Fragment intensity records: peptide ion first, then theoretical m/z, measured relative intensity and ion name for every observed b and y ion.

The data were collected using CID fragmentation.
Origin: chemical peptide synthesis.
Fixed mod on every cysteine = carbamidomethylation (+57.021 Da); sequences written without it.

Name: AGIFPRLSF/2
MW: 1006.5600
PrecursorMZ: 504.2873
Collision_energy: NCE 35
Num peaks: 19
166.086 8 y(1)
242.150 29 b(3)
253.118 4 y(2)
310.182 1 y(5)^2
321.690 1 b(6)^2
378.232 1 b(7)^2
383.716 9 y(6)^2
389.218 29 b(4)
440.258 25 y(7)^2
468.769 5 y(8)^2
486.271 19 b(5)
522.303 4 y(4)
619.356 100 y(5)
642.372 1 b(6)
755.456 6 b(7)
766.425 63 y(6)
842.488 10 b(8)
879.509 2 y(7)
936.530 1 y(8)

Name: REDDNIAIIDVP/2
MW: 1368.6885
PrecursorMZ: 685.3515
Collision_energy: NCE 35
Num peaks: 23
215.139 1 y(2)
286.151 1 b(2)
330.166 1 y(3)
372.170 1 b(6)^2
401.178 1 b(3)
443.250 2 y(4)
464.230 7 b(8)^2
516.205 1 b(4)
520.772 7 b(9)^2
556.334 1 y(5)
578.286 36 b(10)^2
627.820 100 b(11)^2
630.248 1 b(5)
740.455 1 y(7)
743.332 1 b(6)
814.369 1 b(7)
854.498 1 y(8)
927.453 9 b(8)
969.525 1 y(9)
1040.537 3 b(9)
1084.552 1 y(10)
1155.564 7 b(10)
1254.632 9 b(11)

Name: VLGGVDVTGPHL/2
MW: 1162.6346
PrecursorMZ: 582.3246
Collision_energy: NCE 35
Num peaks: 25
213.160 16 b(2)
269.161 5 y(2)
270.181 9 b(3)
312.179 1 y(6)^2
327.203 5 b(4)
366.214 2 y(3)
419.227 1 y(8)^2
423.235 20 y(4)
426.271 14 b(5)
476.248 8 y(10)^2
516.777 43 b(11)^2
524.283 20 y(5)
532.790 19 y(11)^2
541.298 5 b(6)
623.351 7 y(6)
640.366 8 b(7)
738.378 47 y(7)
741.414 11 b(8)
798.436 2 b(9)
837.446 8 y(8)
894.468 15 y(9)
895.488 6 b(10)
951.489 100 y(10)
1032.547 1 b(11)
1064.573 2 y(11)

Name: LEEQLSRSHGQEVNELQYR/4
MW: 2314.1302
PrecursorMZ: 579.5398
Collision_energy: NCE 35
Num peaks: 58
169.595 1 y(2)^2
175.119 1 y(1)
233.624 3 y(3)^2
243.134 4 b(2)
290.166 6 y(4)^2
338.182 20 y(2)
354.687 1 y(5)^2
372.177 1 b(3)
411.709 14 y(6)^2
422.546 1 b(11)^3
428.730 1 b(7)^2
458.225 1 y(11)^3
461.243 2 y(7)^2
465.560 5 b(12)^3
466.241 84 y(3)
472.246 1 b(8)^2
487.236 1 y(12)^3
498.583 19 b(13)^3
500.235 1 b(4)
525.764 1 y(8)^2
539.269 1 y(13)^3
540.775 1 b(9)^2
568.280 5 y(14)^3
569.286 1 b(10)^2
579.325 1 y(4)
605.975 1 y(15)^3
613.319 1 b(5)
617.306 24 b(16)^3
618.304 4 y(10)^2
633.315 3 b(11)^2
648.661 2 y(16)^3
686.834 2 y(11)^2
691.675 7 y(17)^3
697.837 39 b(12)^2
700.351 1 b(6)
708.367 13 y(5)
714.347 2 b(18)^3
730.350 1 y(12)^2
734.689 2 y(18)^3
747.371 66 b(13)^2
804.392 36 b(14)^2
808.400 1 y(13)^2
822.410 16 y(6)
851.916 1 y(14)^2
856.452 1 b(7)
868.914 100 b(15)^2
908.458 1 y(15)^2
921.479 1 y(7)
925.456 6 b(16)^2
943.484 1 b(8)
972.488 1 y(16)^2
1050.521 1 y(8)
1071.016 1 b(18)^2
1080.543 1 b(9)
1101.530 1 y(18)^2
1235.601 1 y(10)
1265.623 1 b(11)
1493.734 1 b(13)

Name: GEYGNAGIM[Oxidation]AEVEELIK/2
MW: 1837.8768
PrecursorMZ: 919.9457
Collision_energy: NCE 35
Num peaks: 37
260.197 1 y(2)
350.135 2 b(3)
373.281 6 y(3)
407.156 2 b(4)
465.761 1 y(8)^2
502.324 9 y(4)
521.199 4 b(5)
539.278 1 y(9)^2
592.236 9 b(6)
595.820 1 y(10)^2
624.331 1 y(11)^2
631.366 18 y(5)
649.258 2 b(7)
659.850 2 y(12)^2
716.871 4 y(13)^2
730.435 19 y(6)
745.382 38 y(14)^2
762.342 8 b(8)
826.914 70 y(15)^2
859.477 17 y(7)
891.435 6 y(16)^2
909.377 2 b(9)
930.514 24 y(8)
980.414 4 b(10)
1077.550 74 y(9)
1109.457 5 b(11)
1190.634 22 y(10)
1208.525 7 b(12)
1247.655 100 y(11)
1318.692 34 y(12)
1337.568 4 b(13)
1432.735 6 y(13)
1466.610 6 b(14)
1489.757 6 y(14)
1579.694 5 b(15)
1652.820 1 y(15)
1692.779 7 b(16)

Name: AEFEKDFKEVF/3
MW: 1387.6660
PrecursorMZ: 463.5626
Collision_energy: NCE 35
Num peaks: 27
166.086 9 y(1)
201.087 16 b(2)
265.155 1 y(2)
303.150 1 b(5)^2
335.184 1 y(5)^2
348.155 1 b(3)
360.664 1 b(6)^2
392.697 1 y(6)^2
394.197 1 y(3)
434.198 1 b(7)^2
456.745 1 y(7)^2
477.198 1 b(4)
498.245 1 b(8)^2
521.266 5 y(8)^2
522.292 2 y(4)
562.767 4 b(9)^2
594.800 100 y(9)^2
605.293 1 b(5)
612.301 30 b(10)^2
659.322 9 y(10)^2
669.361 1 y(5)
720.320 1 b(6)
784.388 1 y(6)
867.388 1 b(7)
912.483 1 y(7)
995.483 1 b(8)
1041.525 1 y(8)

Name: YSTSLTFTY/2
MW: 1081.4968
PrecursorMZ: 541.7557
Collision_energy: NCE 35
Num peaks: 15
182.081 63 y(1)
251.103 2 b(2)
283.129 13 y(2)
352.150 2 b(3)
430.197 98 y(3)
439.182 9 b(4)
531.245 64 y(4)
552.266 32 b(5)
644.329 2 y(5)
653.314 95 b(6)
731.361 6 y(6)
800.383 7 b(7)
832.409 1 y(7)
901.430 100 b(8)
919.441 4 y(8)

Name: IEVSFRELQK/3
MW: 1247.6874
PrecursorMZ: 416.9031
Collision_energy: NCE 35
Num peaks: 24
138.089 1 y(2)^2
147.113 1 y(1)
243.134 21 b(2)
259.153 1 y(4)^2
275.171 1 y(2)
337.203 1 y(5)^2
342.202 1 b(3)
366.706 1 b(6)^2
388.255 1 y(3)
410.737 3 y(6)^2
429.234 1 b(4)
431.227 1 b(7)^2
454.253 13 y(7)^2
487.769 1 b(8)^2
503.788 100 y(8)^2
517.298 1 y(4)
551.798 1 b(9)^2
568.309 36 y(9)^2
576.303 1 b(5)
732.404 1 b(6)
820.468 1 y(6)
861.446 1 b(7)
907.500 1 y(7)
974.531 1 b(8)

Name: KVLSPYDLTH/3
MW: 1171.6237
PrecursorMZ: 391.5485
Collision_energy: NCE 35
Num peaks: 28
129.066 2 y(2)^2
156.077 7 y(1)
171.131 1 b(3)^2
185.608 1 y(3)^2
228.171 1 b(2)
243.121 10 y(4)^2
257.124 6 y(2)
263.173 6 b(5)^2
324.653 2 y(5)^2
341.255 12 b(3)
344.705 15 b(6)^2
370.208 22 y(3)
373.179 27 y(6)^2
402.219 11 b(7)^2
416.695 11 y(7)^2
428.287 15 b(4)
458.761 3 b(8)^2
473.237 2 y(8)^2
485.235 100 y(4)
509.284 2 b(9)^2
522.772 3 y(9)^2
525.340 58 b(5)
648.299 9 y(5)
688.403 5 b(6)
745.352 1 y(6)
803.430 1 b(7)
832.384 1 y(7)
916.514 1 b(8)

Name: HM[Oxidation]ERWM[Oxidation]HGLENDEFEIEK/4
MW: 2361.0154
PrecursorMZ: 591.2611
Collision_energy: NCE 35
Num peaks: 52
190.753 1 b(4)^3
195.123 1 y(3)^2
276.155 10 y(2)
285.102 2 b(2)
333.179 13 y(5)^2
347.478 1 b(7)^3
366.485 10 b(8)^3
378.666 1 b(5)^2
389.239 20 y(3)
397.700 4 y(6)^2
404.180 14 b(9)^3
414.144 1 b(3)
447.194 61 b(10)^3
455.214 8 y(7)^2
485.208 47 b(11)^3
512.235 13 y(8)^2
518.282 64 y(4)
520.713 30 b(7)^2
523.550 96 b(12)^3
536.240 12 y(13)^3
549.224 26 b(8)^2
566.565 56 b(13)^3
576.756 12 y(9)^2
598.266 1 y(14)^3
605.766 23 b(9)^2
615.587 16 b(14)^3
633.298 1 y(10)^2
650.300 4 y(15)^3
658.602 25 b(15)^3
661.809 6 y(11)^2
665.350 100 y(5)
670.287 41 b(10)^2
693.314 4 y(16)^3
727.309 24 b(11)^2
739.311 17 b(17)^3
742.326 8 y(17)^3
784.822 29 b(12)^2
794.393 38 y(6)
803.856 3 y(13)^2
849.343 36 b(13)^2
896.896 1 y(14)^2
903.360 1 b(6)
909.420 19 y(7)
922.878 5 b(14)^2
987.399 11 b(15)^2
1023.463 11 y(8)
1039.468 1 y(16)^2
1040.419 1 b(7)
1097.440 1 b(8)
1108.462 1 b(17)^2
1152.505 4 y(9)
1265.590 1 y(10)